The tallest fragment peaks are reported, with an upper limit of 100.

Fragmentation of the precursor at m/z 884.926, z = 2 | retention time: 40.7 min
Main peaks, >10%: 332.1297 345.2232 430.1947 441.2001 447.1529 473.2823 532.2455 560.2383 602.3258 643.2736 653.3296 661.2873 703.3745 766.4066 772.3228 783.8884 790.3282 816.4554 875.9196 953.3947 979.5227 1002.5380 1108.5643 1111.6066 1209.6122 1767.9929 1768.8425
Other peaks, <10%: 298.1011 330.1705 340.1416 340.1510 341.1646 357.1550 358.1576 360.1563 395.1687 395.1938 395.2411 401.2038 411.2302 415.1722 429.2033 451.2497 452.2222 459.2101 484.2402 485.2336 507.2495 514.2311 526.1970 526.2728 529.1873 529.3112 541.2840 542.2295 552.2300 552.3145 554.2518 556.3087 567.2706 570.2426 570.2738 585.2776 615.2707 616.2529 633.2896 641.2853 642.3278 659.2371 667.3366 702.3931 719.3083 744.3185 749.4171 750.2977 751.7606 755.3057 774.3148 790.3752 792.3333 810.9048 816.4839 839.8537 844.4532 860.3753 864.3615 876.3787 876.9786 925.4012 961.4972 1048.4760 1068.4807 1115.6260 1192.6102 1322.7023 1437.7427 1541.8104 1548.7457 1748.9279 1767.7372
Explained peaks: {"y3 +GIR": 345.22, "y4 +Q": 473.28, "y5 +E": 602.33, "y6 +T": 703.37, "y7 +L": 816.46, "y8 +Y": 979.52, "y9 +E": 1108.56, "y10 +T": 1209.61, "y11 +L": 1322.70, "y13^2+ +ED": 783.89, "b3 +MAE": 332.13, "b4 +D": 447.15, "b5 +L": 560.24, "b6 +T": 661.29, "b7 +E": 790.33, "b8 +Y": 953.39, "y13-H2O": 1548.75, "b5-H2O": 542.23, "b6-H2O": 643.27, "b7-H2O": 772.32, "b9-H2O": 1048.48, "a5": 532.25, "a6": 633.29, "a8": 925.40, "prec-H2O^2+": 875.92, "prec": 1768.84, "EDLT internal": 459.21}
Putative IDs:
1. MAEDLTEYLTEQGIR [almost certain]
Chemical formula: C75H121N19O28S
Backbone bonds with an ion: 11 of 14
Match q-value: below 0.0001
Species: Caulobacter vibrioides
Order taken from the database: M1-A2, G13-R15

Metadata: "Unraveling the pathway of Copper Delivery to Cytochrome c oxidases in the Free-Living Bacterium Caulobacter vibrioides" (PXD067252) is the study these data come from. The sample derives from Caulobacter vibrioides NA1000. Proteolysis was carried out with trypsin. The instrument was timsTOF Pro.